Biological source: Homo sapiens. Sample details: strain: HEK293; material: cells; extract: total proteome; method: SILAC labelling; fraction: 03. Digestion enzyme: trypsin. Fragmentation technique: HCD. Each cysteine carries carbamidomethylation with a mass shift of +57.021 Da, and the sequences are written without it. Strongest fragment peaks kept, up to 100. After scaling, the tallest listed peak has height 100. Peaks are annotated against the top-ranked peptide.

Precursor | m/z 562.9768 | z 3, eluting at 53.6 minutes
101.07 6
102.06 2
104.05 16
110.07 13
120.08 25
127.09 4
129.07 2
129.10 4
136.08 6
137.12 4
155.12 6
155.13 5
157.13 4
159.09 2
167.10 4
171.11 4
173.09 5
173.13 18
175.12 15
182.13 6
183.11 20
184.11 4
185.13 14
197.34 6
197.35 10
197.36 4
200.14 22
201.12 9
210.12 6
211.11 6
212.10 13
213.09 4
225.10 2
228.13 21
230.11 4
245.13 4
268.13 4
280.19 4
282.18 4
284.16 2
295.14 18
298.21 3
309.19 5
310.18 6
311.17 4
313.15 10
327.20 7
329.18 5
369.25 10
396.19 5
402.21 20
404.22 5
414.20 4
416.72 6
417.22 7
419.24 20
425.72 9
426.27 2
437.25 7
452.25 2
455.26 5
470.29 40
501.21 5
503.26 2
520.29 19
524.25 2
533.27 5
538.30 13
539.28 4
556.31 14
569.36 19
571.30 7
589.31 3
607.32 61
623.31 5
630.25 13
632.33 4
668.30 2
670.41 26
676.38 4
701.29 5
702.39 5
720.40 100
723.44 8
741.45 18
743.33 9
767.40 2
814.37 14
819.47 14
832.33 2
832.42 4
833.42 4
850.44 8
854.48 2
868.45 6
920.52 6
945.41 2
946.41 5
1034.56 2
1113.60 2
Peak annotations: 175.12 [y1 +R], 419.24 [y3 +PF], 210.12 [y3^2], 520.29 [y4 +T], 607.32 [y5 +S], 720.40 [y6 +L], 819.47 [y7 +V], 920.52 [y8 +T], 1034.56 [y9 +N], 228.13 [b2 +QV], 327.20 [b3 +V], 455.26 [b4 +Q], 556.31 [b5 +T], 767.40 [b7 +PN], 868.45 [b8 +T], 402.21 [y3-NH3], 503.26 [y4-NH3], 589.31 [y5-H2O], 702.39 [y6-H2O], 452.25 [y8-NH3^2], 1113.60 [y10-H2O], 211.11 [b2-NH3], 309.19 [b3-H2O], 310.18 [b3-NH3], 437.25 [b4-H2O], 538.30 [b5-H2O], 539.28 [b5-NH3], 850.44 [b8-H2O], 101.07 [a1], 200.14 [a2], 173.13 [internal TV-CO], 183.11 [internal TV-H2O], 184.11 [internal PN-CO], 201.12 [internal TV], 212.10 [internal PN], 230.11 [internal QT], 245.13 [internal PF], 295.14 [internal TPN-H2O], 311.17 [internal VQT-H2O], 313.15 [internal TPN], 329.18 [internal VQT], 414.20 [internal TPNT], 120.08 [Imm-F]
Putative peptide: QVVQTPNTVLSTPFR (99%)
Modified residues: none
Share of listed intensity explained: 58%
Species: Homo sapiens
Order taken from the database: Q1-V2, P13-F14